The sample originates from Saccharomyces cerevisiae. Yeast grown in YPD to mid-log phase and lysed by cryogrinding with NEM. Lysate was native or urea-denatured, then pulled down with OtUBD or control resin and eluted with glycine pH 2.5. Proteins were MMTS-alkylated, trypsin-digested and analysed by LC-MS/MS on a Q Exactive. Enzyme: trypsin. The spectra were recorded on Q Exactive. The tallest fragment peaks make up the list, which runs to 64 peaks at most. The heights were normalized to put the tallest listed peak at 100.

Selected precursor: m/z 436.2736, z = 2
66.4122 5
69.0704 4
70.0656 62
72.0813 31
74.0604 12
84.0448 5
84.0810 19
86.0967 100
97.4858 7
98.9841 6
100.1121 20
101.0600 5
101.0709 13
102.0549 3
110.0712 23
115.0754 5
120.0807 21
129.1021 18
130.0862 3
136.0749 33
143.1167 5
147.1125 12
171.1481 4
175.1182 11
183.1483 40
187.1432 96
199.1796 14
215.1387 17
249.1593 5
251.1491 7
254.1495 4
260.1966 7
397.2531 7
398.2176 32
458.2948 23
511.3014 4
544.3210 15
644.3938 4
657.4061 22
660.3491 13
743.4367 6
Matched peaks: 147.1125 [y1 +K], 260.1966 [y2 +I], 397.2531 [y3 +H], 544.3210 [y4 +F], 657.4061 [y5 +L], 215.1387 [b2 +TL], 129.1021 [y1-H2O], 130.0862 [y1-NH3], 74.0604 [a1], 187.1432 [a2], 251.1491 [int(HI)], 398.2176 [int(LFH)], 511.3014 [int(LLFH)], 84.0810 [K-NH3 immonium], 86.0967 [L/I immonium], 110.0712 [H immonium], 120.0807 [F immonium]
What it could be:
1. TLLFHIK, 99%
Calculated monoisotopic mass: 870.5327 Da
Mass error: -0.1 ppm
Cleavages seen: 5 of 6
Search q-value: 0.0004
Source protein: Proteasome activator BLM10 (BLM10, P43583)
Location: 842-848
Taxon: Saccharomyces cerevisiae
Order taken from the database: T1-L2